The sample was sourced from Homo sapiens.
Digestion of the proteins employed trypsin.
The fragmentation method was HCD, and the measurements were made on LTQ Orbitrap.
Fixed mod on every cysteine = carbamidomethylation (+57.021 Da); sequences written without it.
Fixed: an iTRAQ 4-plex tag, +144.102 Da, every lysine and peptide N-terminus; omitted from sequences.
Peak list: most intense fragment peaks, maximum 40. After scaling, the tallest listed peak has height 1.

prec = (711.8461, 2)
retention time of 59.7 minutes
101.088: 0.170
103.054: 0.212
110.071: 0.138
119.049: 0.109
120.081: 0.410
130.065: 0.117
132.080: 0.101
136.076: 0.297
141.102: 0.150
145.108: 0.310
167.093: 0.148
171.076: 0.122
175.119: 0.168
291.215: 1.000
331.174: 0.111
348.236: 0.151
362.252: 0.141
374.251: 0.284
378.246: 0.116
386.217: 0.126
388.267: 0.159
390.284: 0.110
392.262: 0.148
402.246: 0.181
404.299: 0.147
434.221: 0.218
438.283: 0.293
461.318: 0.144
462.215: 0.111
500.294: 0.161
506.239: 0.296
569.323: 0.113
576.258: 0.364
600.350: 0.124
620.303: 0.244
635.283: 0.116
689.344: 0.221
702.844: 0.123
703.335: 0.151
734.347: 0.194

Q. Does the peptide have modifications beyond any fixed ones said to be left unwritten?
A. None.

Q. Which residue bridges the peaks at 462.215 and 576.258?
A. The gap is 114.043, which matches asparagine (N), residue mass 114.043.

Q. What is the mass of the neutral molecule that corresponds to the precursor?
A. It comes to 1421.678 Da, via (m/z − 1.00728) × 2.

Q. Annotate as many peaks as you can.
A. 175.119: y1+ +R, 506.239: y4+ +AME, 635.283: y5+ +E, 734.347: y6+ +V, 331.174: b2+ +EG, 462.215: b3+ +M, 576.258: b4+ +N, 689.344: b5+ +I, 434.221: a3+, 702.844: p-H2O++, 703.335: p-NH3++, 145.108: tag ion

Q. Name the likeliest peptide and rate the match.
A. EGMNIVEAMER
Confidence: 0.99
Also possible: none

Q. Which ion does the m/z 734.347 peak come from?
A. m/z: 734.347 | Ion: y6+ | Description: the last 6 residues (VEAMER), charge 1+

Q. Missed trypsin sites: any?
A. None.

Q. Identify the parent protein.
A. Peptidyl-prolyl cis-trans isomerase A (PPIA, P62937), residues 134 to 144.